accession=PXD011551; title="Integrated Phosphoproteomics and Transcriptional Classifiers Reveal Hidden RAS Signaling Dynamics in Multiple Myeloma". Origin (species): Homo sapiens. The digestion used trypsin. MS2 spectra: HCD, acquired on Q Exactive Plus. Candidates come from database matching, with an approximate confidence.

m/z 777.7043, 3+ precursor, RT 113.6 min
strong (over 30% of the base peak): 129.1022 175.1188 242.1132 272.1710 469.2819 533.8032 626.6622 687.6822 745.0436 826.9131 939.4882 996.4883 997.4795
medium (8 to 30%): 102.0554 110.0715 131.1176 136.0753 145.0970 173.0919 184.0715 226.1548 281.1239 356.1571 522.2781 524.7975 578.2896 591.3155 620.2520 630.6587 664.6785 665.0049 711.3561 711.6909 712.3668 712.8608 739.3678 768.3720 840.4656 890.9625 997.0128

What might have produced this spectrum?
TAS[Phospho]NPKVENEDEPVRLAPER, very likely

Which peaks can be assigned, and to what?
102.06 [immonium E], 145.10 [a2], 173.09 [b2], 175.12 [y1], 226.15 [int(PK)], 242.11 [b3-H3PO4], 356.16 [b4-H3PO4], 469.28 [y8²⁺], 524.80 [y9-H2O²⁺], 533.80 [y9²⁺], 591.32 [y10²⁺], 664.68 [y17³⁺], 712.86 [y12²⁺], 745.04 [p-H3PO4³⁺], 768.37 [y13-H2O²⁺], 826.91 [y14²⁺], 890.96 [y15²⁺], 939.49 [y16²⁺]